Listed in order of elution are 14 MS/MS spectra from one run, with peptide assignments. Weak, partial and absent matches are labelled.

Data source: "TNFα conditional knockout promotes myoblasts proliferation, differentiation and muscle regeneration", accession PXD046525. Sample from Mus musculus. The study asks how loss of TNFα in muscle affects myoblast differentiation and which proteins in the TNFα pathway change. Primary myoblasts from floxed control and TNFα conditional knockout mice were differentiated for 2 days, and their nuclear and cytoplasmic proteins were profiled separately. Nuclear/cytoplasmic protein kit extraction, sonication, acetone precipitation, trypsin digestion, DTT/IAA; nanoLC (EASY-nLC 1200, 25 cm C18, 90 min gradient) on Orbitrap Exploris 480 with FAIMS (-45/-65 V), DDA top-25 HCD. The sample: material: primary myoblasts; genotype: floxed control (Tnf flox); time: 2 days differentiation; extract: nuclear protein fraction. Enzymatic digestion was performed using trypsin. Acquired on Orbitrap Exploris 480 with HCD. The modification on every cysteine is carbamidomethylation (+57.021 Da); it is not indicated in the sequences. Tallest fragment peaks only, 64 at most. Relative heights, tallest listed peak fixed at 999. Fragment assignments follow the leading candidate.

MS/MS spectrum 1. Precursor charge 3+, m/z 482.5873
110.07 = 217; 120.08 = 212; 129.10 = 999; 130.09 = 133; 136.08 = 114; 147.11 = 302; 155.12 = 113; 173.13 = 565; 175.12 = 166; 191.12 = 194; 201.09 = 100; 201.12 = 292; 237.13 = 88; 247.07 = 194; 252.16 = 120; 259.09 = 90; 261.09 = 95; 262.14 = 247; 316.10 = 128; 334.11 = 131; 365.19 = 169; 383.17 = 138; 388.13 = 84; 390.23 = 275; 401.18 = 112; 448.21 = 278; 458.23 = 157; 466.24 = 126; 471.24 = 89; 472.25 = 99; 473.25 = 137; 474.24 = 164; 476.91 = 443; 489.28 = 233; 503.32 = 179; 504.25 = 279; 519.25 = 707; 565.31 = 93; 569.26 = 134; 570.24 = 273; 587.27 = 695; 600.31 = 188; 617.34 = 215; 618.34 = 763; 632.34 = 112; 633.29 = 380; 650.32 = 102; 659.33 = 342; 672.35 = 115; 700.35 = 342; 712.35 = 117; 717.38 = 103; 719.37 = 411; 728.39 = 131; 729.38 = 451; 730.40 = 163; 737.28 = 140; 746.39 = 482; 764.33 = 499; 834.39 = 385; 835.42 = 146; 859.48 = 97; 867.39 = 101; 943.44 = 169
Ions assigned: 129.10 (y1-H2O), 130.09 (y1-NH3), 147.11 (y1), 252.16 (y4 2+), 262.14 (y2), 365.19 (y6-NH3 2+), 388.13 (internal EEE), 390.23 (y3), 458.23 (b4), 476.91 (p-NH3 3+), 503.32 (y4), 569.26 (b5-H2O), 570.24 (b5-NH3), 587.27 (b5), 618.34 (y5), 650.32 (b11 2+), 659.33 (y11 2+), 672.35 (a6), 700.35 (b6), 728.39 (y6-H2O), 729.38 (y6-NH3), 746.39 (y6), 859.48 (y7), 943.44 (b8)
Proposed peptide: KAEEELQDIKDK (prob. 99%)
Molecular formula: C61H104N16O24; Explained intensity: 47%; Organism: Mus musculus

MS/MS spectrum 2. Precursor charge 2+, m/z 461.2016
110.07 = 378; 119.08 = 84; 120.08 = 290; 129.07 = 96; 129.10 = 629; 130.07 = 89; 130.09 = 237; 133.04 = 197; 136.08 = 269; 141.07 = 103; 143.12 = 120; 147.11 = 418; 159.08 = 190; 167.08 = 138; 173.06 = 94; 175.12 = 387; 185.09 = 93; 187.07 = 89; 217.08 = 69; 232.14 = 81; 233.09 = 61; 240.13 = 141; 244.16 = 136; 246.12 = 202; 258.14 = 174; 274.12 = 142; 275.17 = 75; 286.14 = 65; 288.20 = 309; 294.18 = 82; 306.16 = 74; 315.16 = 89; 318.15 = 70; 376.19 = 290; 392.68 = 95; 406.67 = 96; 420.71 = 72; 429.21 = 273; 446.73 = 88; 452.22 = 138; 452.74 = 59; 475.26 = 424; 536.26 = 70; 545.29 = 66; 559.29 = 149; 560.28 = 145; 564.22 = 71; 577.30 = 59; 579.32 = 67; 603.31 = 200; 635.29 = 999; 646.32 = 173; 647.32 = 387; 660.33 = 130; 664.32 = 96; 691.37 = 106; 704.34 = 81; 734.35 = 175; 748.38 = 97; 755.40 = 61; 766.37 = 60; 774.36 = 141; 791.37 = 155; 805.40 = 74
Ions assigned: 110.07 (immonium H), 120.08 (immonium F), 129.10 (y1-H2O), 130.09 (y1-NH3), 147.11 (y1), 294.18 (y2), 429.21 (p-CH4SO 2+), 564.22 (b5-CH4SO), 774.36 (y6)
Proposed peptide: M[+15.9949]PDMHFK (prob. 90%)
Molecular formula: C40H60N10O11S2; Explained intensity: 23%; Organism: Mus musculus

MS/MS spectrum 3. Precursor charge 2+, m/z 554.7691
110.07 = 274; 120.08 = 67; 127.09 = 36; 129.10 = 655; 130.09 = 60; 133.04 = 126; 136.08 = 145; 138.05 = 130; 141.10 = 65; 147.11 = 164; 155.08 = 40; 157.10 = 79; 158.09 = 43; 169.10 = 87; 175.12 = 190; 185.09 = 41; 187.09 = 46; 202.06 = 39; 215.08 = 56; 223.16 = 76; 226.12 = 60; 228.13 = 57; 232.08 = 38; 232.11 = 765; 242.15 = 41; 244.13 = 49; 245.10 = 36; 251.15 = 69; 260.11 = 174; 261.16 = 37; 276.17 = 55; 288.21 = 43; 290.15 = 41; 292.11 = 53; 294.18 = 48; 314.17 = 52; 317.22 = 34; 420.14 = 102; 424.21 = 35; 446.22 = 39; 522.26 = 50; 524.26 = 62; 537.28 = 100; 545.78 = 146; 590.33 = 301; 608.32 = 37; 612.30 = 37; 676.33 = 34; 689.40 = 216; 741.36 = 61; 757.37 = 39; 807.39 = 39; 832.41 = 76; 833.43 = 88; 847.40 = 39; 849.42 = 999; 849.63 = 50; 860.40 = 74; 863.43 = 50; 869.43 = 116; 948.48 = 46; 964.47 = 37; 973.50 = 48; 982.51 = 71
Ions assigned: 133.04 (a1), 158.09 (y1-NH3), 175.12 (y1), 232.11 (a2), 260.11 (b2), 288.21 (y2), 420.14 (b3), 590.33 (y5), 689.40 (y6), 832.41 (y7-NH3), 849.42 (y7), 948.48 (y8)
Proposed peptide: CVCVSNTIR (prob. 99%)
Molecular formula: C43H77N15O15S2; Explained intensity: 44%; Organism: Mus musculus

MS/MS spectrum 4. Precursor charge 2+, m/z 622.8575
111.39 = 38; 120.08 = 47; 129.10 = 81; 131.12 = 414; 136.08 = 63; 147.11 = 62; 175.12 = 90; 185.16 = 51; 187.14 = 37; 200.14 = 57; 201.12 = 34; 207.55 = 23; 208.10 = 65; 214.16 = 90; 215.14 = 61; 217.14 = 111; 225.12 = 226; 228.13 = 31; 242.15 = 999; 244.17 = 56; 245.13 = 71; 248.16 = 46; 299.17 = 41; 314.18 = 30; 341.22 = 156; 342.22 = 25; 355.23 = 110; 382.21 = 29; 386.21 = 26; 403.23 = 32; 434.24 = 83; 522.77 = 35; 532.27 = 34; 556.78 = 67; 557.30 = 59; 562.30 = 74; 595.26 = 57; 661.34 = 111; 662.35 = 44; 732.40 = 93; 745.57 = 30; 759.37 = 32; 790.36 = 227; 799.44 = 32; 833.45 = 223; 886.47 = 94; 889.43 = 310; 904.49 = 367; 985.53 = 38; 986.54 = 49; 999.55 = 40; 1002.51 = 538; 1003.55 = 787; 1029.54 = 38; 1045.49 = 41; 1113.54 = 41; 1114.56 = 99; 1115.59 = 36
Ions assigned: 129.10 (y1-H2O), 147.11 (y1), 200.14 (internal QV-CO), 214.16 (a2), 225.12 (b2-NH3), 228.13 (internal QV), 242.15 (b2), 248.16 (y2), 299.17 (internal QVA), 341.22 (b3), 434.24 (y3), 557.30 (y10-H2O 2+), 562.30 (y4), 732.40 (y6), 833.45 (y7), 886.47 (y8-H2O), 904.49 (y8), 985.53 (y9-H2O), 986.54 (y9-NH3), 1003.55 (y9)
Proposed peptide: LQVATAVQWTK (prob. 99%)
Molecular formula: C57H93N15O16; Explained intensity: 53%; Organism: Mus musculus
Likely co-fragmented peptide: IQLVEEELDR (2+), giving 175.12 (y1), 355.23 (b3), 403.23 (y3), 532.27 (y4), 790.36 (y6), 889.43 (y7), 1002.51 (y8)

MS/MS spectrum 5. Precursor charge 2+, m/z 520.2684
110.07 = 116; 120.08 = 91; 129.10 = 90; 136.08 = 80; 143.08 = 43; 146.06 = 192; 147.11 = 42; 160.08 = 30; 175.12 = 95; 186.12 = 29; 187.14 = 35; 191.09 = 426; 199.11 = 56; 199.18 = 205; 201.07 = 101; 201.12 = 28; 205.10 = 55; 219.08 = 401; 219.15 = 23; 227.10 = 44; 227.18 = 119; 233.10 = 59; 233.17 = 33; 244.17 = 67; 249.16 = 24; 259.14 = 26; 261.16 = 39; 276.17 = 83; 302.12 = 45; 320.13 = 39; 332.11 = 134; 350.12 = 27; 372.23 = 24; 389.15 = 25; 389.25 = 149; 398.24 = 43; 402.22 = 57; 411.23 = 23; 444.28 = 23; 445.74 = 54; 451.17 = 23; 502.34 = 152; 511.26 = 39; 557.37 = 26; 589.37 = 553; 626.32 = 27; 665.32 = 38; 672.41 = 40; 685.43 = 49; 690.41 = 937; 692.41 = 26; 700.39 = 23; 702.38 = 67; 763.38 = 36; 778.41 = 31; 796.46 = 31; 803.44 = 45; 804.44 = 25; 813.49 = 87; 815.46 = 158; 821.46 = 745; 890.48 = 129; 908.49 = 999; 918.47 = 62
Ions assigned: 175.12 (y1), 191.09 (a2), 199.18 (internal IL-CO), 201.07 (b2-H2O), 201.12 (internal SI), 205.10 (internal MT-CO), 219.08 (b2), 227.18 (internal IL), 233.10 (internal MT), 259.14 (y2-NH3), 276.17 (y2), 302.12 (internal SMT-H2O), 320.13 (internal SMT), 332.11 (b3-H2O), 350.12 (b3), 372.23 (y3-NH3), 389.25 (y3), 402.22 (y7-H2O 2+), 411.23 (y7 2+), 445.74 (y8-H2O 2+), 451.17 (b4), 502.34 (y4), 511.26 (p-H2O 2+), 589.37 (y5), 672.41 (y6-H2O), 690.41 (y6), 803.44 (y7-H2O), 804.44 (y7-NH3), 821.46 (y7), 890.48 (y8-H2O), 908.49 (y8)
Proposed peptide: MSMTSILTR (prob. 99%)
Molecular formula: C42H78N12O14S2; Explained intensity: 77%; Organism: Mus musculus

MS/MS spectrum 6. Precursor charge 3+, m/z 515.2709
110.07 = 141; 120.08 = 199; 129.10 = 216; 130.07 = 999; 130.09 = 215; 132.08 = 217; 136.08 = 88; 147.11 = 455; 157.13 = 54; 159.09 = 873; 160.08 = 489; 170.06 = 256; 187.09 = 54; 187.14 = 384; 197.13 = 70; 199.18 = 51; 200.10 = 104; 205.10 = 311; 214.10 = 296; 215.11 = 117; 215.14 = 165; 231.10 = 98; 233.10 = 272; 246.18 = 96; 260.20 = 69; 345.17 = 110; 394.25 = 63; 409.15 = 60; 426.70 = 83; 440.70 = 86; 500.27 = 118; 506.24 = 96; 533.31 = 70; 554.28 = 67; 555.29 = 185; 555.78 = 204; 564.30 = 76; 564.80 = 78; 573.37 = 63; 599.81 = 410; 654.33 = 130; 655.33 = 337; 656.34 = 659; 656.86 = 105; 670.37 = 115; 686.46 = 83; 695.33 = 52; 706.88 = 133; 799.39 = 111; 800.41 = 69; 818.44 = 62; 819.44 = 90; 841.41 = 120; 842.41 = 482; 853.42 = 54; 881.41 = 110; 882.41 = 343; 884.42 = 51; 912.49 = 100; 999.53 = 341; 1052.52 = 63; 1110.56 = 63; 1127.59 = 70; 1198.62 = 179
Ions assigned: 110.07 (immonium H), 129.10 (y1-H2O), 130.09 (y1-NH3), 147.11 (y1), 159.09 (immonium W), 205.10 (a2), 233.10 (b2), 260.20 (y2), 500.27 (y8 2+), 533.31 (y4), 555.29 (y9-H2O 2+), 555.78 (y9-NH3 2+), 564.30 (y9 2+), 564.80 (y9 2+ 13C), 599.81 (y10 2+), 670.37 (y5), 706.88 (y12 2+), 912.49 (y7), 999.53 (y8), 1110.56 (y9-NH3), 1127.59 (y9), 1198.62 (y10)
Proposed peptide: MTIAQSLEHSWIK (prob. 99%)
Molecular formula: C69H110N18O20S; Explained intensity: 39%; Organism: Mus musculus

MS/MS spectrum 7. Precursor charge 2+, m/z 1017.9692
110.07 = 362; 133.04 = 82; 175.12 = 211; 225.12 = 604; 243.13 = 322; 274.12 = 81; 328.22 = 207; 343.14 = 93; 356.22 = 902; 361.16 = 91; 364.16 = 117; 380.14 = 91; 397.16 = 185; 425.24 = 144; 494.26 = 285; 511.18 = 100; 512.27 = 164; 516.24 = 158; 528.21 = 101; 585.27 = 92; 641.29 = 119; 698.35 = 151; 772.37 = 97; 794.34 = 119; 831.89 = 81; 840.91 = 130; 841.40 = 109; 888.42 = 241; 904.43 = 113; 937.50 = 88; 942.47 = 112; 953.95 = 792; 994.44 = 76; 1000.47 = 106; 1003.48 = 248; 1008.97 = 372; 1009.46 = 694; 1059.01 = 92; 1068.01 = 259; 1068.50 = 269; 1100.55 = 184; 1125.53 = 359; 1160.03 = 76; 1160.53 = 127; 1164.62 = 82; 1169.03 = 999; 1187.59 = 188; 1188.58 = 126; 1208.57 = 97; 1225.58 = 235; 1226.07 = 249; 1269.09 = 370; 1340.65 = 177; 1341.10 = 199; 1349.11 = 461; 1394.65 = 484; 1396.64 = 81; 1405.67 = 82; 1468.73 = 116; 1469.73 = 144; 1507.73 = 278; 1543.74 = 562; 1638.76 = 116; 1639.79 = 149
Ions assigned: 110.07 (immonium H), 175.12 (y1), 380.14 (b3-NH3), 397.16 (b3), 511.18 (b4-NH3), 528.21 (b4), 641.29 (b5), 888.42 (y15 2+), 953.95 (y16 2+), 1008.97 (p-H2O 2+), 1009.46 (p-NH3 2+), 1208.57 (y10), 1394.65 (y12), 1507.73 (y13), 1638.76 (y14)
Proposed peptide: QMHMIGEEEESEIFGLR (prob. 90%)
Molecular formula: C86H135N23O30S2; Explained intensity: 29%; Organism: Mus musculus

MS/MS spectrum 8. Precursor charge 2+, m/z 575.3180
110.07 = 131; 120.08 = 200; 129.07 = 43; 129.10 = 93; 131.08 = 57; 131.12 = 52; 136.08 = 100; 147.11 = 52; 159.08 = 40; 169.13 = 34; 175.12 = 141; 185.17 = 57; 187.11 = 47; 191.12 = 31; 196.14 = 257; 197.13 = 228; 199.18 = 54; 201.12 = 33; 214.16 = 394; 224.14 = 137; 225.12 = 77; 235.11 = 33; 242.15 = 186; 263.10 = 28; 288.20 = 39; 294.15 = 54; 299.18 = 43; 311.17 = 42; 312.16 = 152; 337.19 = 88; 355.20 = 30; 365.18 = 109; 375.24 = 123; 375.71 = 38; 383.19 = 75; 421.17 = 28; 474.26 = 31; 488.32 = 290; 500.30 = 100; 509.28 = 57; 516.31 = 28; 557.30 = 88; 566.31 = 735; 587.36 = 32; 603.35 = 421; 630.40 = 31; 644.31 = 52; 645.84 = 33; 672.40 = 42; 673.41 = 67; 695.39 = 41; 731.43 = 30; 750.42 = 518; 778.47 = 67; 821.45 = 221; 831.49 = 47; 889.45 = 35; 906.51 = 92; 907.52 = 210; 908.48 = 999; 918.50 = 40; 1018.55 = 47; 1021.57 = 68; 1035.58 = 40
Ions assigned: 120.08 (immonium F), 131.08 (internal SA-CO), 159.08 (internal SA), 175.12 (y1), 201.12 (internal LS), 214.16 (a2), 224.14 (b2-H2O), 225.12 (b2-NH3), 235.11 (internal FD-CO), 242.15 (b2), 263.10 (internal FD), 288.20 (y2), 311.17 (b3-H2O), 312.16 (b3-NH3), 375.24 (y3), 375.71 (y6 2+), 383.19 (b4-NH3), 421.17 (internal SAFD), 488.32 (y4), 566.31 (p-H2O 2+), 603.35 (y5), 644.31 (b6-H2O), 750.42 (y6), 821.45 (y7), 908.48 (y8), 1021.57 (y9)
Proposed peptide: QLSAFDISLR (prob. 99%)
Molecular formula: C51H84N14O16; Explained intensity: 66%; Organism: Mus musculus

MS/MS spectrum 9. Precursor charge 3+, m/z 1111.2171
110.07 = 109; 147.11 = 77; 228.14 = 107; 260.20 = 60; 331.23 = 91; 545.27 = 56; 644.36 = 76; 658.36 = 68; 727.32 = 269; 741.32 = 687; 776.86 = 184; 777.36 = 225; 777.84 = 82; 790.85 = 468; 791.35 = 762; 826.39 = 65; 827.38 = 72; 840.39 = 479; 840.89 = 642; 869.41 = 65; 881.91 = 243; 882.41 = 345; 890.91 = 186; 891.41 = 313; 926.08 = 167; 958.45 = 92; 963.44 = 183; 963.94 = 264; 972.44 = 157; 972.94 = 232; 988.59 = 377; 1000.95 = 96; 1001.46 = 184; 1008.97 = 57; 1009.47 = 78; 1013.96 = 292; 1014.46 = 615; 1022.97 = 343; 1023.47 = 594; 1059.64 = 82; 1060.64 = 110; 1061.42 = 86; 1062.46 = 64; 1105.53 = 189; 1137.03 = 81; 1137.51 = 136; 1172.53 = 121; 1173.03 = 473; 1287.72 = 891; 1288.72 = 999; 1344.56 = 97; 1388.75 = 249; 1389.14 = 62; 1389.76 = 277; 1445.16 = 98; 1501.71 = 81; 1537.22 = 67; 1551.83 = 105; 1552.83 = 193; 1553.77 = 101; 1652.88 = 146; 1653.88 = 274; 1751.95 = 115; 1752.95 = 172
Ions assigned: 110.07 (immonium H), 147.11 (y1), 228.14 (b2), 260.20 (y2), 331.23 (y3), 545.27 (internal PGNYL), 644.36 (y12 2+), 658.36 (internal PGNYLI), 741.32 (b12 2+), 790.85 (b13 2+), 791.35 (b13 2+ 13C), 840.39 (b14 2+), 840.89 (b14 2+ 13C), 881.91 (b15-H2O 2+), 882.41 (b15-NH3 2+), 890.91 (b15 2+), 963.44 (b16-H2O 2+), 963.94 (b16-NH3 2+), 972.44 (b16 2+), 972.94 (b16 2+ 13C), 988.59 (y9), 1013.96 (b17-H2O 2+), 1014.46 (b17-NH3 2+), 1022.97 (b17 2+), 1023.47 (b17 2+ 13C), 1059.64 (y10), 1105.53 (p-NH3 3+), 1172.53 (b20 2+), 1287.72 (y12), 1288.72 (y12 13C), 1344.56 (b11), 1551.83 (y14), 1552.83 (y14 13C), 1652.88 (y15), 1653.88 (y15 13C), 1751.95 (y16), 1752.95 (y16 13C)
Proposed peptide: VQLDCRECPEGHVVTYTPMAPGNYLIAIK (prob. 90%)
Molecular formula: C146H231N39O44S3; Explained intensity: 74%; Organism: Mus musculus

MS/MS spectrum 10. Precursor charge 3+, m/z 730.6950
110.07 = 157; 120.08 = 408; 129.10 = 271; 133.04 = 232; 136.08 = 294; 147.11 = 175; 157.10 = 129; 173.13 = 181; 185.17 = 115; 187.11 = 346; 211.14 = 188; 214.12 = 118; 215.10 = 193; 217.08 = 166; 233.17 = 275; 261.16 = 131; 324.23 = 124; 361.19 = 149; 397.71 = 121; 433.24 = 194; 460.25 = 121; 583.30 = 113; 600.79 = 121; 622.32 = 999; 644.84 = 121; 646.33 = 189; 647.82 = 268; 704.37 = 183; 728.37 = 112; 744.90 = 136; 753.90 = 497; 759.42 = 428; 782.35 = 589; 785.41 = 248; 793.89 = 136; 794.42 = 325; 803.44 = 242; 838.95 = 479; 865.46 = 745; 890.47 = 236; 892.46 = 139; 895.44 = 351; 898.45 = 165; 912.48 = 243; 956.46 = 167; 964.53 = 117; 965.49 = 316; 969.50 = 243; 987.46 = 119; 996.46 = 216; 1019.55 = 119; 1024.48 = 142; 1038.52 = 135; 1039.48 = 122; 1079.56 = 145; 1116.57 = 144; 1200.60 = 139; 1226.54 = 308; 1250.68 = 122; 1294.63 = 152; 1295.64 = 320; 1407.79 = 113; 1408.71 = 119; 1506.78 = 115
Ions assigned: 129.10 (y1-H2O), 133.04 (immonium C(cam)), 136.08 (immonium Y), 147.11 (y1), 211.14 (b2), 324.23 (b3), 622.32 (y5), 782.35 (y6), 794.42 (b7), 865.46 (b8), 895.44 (y7), 964.53 (b9), 1024.48 (y8), 1079.56 (b10), 1226.54 (y10), 1295.64 (b12), 1408.71 (b13)
Proposed peptide: IPIPCVNAVDSELCPTNYK (prob. 99%)
Molecular formula: C95H152N24O31S2; Explained intensity: 37%; Organism: Mus musculus
Likely co-fragmented peptide: DVEDEILWVGER (2+), giving 215.10 (b2), 460.25 (y4), 646.33 (y5), 759.42 (y6), 1116.57 (y9)

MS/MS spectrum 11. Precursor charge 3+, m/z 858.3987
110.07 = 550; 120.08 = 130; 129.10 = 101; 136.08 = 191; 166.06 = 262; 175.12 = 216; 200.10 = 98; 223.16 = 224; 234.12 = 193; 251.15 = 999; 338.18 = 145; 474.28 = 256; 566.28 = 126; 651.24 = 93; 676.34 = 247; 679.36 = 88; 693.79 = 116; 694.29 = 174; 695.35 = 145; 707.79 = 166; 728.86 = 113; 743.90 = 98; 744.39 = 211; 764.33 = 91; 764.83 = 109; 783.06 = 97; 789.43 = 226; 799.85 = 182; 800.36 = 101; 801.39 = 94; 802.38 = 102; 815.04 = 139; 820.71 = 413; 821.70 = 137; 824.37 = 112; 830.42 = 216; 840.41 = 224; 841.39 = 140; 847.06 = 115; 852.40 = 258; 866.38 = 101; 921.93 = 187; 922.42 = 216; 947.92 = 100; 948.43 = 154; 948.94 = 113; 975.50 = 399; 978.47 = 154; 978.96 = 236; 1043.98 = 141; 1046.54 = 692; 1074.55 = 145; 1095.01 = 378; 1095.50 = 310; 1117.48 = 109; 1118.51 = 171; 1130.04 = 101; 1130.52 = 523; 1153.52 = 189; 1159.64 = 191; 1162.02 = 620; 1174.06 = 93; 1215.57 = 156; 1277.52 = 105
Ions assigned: 110.07 (immonium H), 136.08 (immonium Y), 175.12 (y1), 223.16 (a2), 251.15 (b2), 338.18 (b3), 474.28 (y3), 566.28 (b5), 676.34 (y5), 679.36 (b6), 707.79 (b11 2+), 728.86 (y11 2+), 764.33 (b12 2+), 764.83 (b12 2+ 13C), 789.43 (y6), 799.85 (b13 2+), 820.71 (y19 3+), 852.40 (p-H2O 3+), 866.38 (y13 2+), 947.92 (y14 2+), 975.50 (y7), 1046.54 (y8), 1117.48 (b9), 1118.51 (y17 2+), 1153.52 (y18-NH3 2+), 1159.64 (y9), 1162.02 (y18 2+), 1277.52 (b10)
Proposed peptide: LHSNNLYCDCHLAWLSDWLR (prob. 99%)
Molecular formula: C114H165N33O32S2; Explained intensity: 55%; Organism: Mus musculus

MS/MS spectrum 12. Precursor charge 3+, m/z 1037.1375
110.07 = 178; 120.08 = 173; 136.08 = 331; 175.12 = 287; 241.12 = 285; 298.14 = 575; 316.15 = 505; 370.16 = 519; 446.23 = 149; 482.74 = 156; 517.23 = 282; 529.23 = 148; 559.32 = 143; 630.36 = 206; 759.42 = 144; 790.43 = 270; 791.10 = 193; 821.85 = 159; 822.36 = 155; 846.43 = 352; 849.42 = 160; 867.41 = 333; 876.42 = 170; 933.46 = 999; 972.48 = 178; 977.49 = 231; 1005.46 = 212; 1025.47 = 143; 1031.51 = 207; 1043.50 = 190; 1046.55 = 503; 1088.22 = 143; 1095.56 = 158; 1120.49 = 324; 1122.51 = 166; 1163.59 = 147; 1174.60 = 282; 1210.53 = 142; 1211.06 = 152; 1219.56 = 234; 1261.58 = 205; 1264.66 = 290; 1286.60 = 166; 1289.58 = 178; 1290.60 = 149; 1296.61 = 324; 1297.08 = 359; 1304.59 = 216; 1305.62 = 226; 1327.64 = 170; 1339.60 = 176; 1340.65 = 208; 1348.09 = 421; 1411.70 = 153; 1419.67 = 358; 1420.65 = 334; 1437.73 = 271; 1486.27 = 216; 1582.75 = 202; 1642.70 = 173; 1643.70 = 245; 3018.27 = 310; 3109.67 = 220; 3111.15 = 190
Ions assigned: 110.07 (immonium H), 120.08 (immonium F), 136.08 (immonium Y), 175.12 (y1), 298.14 (b3-H2O), 316.15 (b3), 529.23 (y4), 876.42 (y7), 1005.46 (y8), 1120.49 (y9), 1210.53 (y20 2+), 1219.56 (y10), 1304.59 (y22 2+), 1339.60 (y23-NH3 2+), 1348.09 (y23 2+), 1419.67 (y12), 1582.75 (y13)
Proposed peptide: VSEVSSTCYNTADIYSLVDEFSLCGHR (prob. 90%)
Molecular formula: C132H201N35O48S2; Explained intensity: 29%; Organism: Mus musculus

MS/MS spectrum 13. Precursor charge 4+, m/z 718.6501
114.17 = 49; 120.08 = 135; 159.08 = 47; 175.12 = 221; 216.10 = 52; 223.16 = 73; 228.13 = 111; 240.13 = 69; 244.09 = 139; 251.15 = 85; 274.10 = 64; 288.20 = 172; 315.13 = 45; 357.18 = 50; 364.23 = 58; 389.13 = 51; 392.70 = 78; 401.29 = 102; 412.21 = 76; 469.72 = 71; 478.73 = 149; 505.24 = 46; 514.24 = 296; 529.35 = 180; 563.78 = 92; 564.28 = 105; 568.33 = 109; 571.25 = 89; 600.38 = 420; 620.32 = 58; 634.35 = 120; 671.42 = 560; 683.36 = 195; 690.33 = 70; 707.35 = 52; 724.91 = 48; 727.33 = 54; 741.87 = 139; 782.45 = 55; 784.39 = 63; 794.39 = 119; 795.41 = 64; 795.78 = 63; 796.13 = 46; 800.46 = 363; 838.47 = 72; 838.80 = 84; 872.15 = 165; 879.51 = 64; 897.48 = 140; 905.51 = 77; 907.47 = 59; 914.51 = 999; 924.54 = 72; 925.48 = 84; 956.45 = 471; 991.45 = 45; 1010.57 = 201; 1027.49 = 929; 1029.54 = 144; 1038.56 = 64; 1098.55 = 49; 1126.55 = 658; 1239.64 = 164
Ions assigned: 159.08 (b2), 175.12 (y1), 240.13 (b3-H2O), 288.20 (y2), 724.91 (y12 2+), 838.47 (y22 3+), 872.15 (y23 3+), 879.51 (y15-H2O 2+)
Proposed peptide: GTVTEMAVHVATILLCGHNQILKPLR (prob. 60%)
Likely co-fragmented peptide: HILGFDTGDAVLNEAAQILR (3+), giving 251.15 (b2), 364.23 (b3), 401.29 (y3), 529.35 (y4), 568.33 (b5), 600.38 (y5), 671.42 (y6), 683.36 (b6), 800.46 (y7), 914.51 (y8), 956.45 (b9), 1027.49 (b10), 1126.55 (b11), 1239.64 (b12)

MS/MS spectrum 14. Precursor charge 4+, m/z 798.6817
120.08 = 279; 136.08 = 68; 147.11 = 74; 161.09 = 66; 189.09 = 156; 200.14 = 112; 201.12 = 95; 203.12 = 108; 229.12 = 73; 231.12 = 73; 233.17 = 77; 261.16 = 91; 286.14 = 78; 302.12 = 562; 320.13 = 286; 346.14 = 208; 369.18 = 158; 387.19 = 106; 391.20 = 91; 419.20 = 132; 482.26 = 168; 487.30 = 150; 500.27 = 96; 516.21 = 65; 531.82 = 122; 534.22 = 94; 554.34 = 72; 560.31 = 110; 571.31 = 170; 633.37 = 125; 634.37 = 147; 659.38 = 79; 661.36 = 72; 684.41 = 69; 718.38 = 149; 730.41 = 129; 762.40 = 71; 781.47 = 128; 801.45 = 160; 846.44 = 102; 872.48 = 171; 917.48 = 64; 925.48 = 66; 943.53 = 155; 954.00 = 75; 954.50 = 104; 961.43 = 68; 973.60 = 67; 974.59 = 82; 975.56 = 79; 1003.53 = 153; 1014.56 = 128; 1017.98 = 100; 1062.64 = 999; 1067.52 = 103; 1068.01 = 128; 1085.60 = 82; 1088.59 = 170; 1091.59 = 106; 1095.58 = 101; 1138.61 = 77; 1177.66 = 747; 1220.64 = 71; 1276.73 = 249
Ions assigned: 120.08 (immonium F), 201.12 (a2), 229.12 (b2), 560.31 (y5), 634.37 (y13-H2O 2+), 661.36 (y6), 718.38 (y7), 846.44 (y8), 917.48 (y9), 954.00 (b18 2+), 954.50 (b18 2+ 13C), 1003.53 (b19 2+), 1088.59 (b21 2+), 1220.64 (y24-H2O 2+)
Proposed peptide: IDLGVHVDGFIANVAHTFVIGVAQGTQVTGR (prob. 90%)
Molecular formula: C143H227N41O42; Explained intensity: 18%; Organism: Mus musculus